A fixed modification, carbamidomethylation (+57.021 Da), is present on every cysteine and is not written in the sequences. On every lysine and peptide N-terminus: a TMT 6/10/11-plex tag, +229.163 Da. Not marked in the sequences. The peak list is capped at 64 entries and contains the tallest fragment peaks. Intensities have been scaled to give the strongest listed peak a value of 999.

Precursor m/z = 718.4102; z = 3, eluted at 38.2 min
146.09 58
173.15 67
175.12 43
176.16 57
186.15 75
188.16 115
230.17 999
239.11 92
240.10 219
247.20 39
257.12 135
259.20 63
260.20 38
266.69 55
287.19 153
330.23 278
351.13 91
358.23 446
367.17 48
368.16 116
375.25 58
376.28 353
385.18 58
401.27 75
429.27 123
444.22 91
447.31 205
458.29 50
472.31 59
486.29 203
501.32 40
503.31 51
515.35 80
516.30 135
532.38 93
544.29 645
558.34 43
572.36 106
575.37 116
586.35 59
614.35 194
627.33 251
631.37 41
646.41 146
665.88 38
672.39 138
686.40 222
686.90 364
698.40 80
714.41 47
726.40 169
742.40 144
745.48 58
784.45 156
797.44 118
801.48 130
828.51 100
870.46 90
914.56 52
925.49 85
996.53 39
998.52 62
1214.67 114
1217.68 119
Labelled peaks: 230.17 (cleaved tag); 266.69 (y2^2+); 330.23 (a1); 358.23 (b1); 376.28 (y1); 385.18 (int QQQ); 458.29 (a2); 486.29 (b2); 515.35 (y2-17); 532.38 (y2); 586.35 (a3); 614.35 (b3); 714.41 (a4); 742.40 (b4); 784.45 (y5-17); 801.48 (y5); 870.46 (b5); 914.56 (y6); 998.52 (b6)
Sequence: QQQQQQQILPGDRK, probability 99%
Calculated mass: 2152.2118 Da | Backbone bonds with an ion: 10 of 13 | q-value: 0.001 | Organism: Mus musculus | Precursor neutral mass: 2152.209 Da | Order not fixed by the main ion series: Q7-I8, P10-D12

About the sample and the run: Sample origin: Mus musculus. The sample: strain: C57BL/6J background; material: hippocampus; time: postnatal day 20; extract: total proteome (phospho-enrichment flow-through), high-pH reversed-phase fraction; tmt mix: 5 control and 5 Ndr1/2 double knockout hippocampi; fraction: high-pH fraction 4. The sample was digested using trypsin. Measured on Orbitrap Eclipse (HCD).